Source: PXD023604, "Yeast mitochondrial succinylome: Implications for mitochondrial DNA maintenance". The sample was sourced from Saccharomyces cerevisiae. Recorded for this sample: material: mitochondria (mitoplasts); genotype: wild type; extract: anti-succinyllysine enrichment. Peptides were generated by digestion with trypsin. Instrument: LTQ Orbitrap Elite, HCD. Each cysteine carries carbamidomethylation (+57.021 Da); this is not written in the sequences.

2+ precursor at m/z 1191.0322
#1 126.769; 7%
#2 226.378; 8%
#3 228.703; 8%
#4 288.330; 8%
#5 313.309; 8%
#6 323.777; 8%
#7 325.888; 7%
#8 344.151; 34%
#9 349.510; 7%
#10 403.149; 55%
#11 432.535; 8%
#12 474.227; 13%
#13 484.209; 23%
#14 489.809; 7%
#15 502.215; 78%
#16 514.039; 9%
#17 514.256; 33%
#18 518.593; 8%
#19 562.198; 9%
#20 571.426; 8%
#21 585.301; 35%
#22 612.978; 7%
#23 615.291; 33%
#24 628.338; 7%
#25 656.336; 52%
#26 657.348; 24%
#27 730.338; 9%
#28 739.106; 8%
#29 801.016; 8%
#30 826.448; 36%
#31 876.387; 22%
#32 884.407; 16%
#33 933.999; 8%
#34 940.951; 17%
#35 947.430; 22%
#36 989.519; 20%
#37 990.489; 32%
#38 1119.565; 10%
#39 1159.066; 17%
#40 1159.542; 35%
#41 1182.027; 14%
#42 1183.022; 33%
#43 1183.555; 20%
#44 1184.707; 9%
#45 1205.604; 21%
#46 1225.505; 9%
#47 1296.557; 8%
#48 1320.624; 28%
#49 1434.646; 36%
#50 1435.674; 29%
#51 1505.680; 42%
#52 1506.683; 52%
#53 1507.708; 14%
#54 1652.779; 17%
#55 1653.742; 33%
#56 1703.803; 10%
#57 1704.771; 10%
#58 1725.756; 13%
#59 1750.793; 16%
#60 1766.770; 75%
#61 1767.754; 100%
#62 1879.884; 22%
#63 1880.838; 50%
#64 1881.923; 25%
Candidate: SADEVINM(+15.99)ANDSEYGLAAGIHTS (99%)
Mods: oxidation on M8; Formula: C98H153N27O40S; Cleavages seen: 13 of 22; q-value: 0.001; Protein's organism: Saccharomyces cerevisiae; Measured neutral mass: 2380.050 Da; Stretches of unproven order: S1-E4, N7-M8, S12-E13, G15-L16, G19-I20, H21-S23
Labelled peaks: 344.151 = y(3); 514.256 = y(5); 585.301 = y(6); 656.336 = y(7); 826.448 = y(9); 989.519 = y(10); 1205.604 = y(12); 1320.624 = y(13); 1434.646 = y(14); 1505.680 = y(15); 1766.770 = y(17); 1879.884 = y(18); 403.149 = b(4); 502.215 = b(5); 615.291 = b(6); 876.387 = b(8); 947.430 = b(9); 1725.756 = b(16); 484.209 = b(5)-H2O; 1182.027 = precursor-H2O++; 1506.683 = y(15) isotope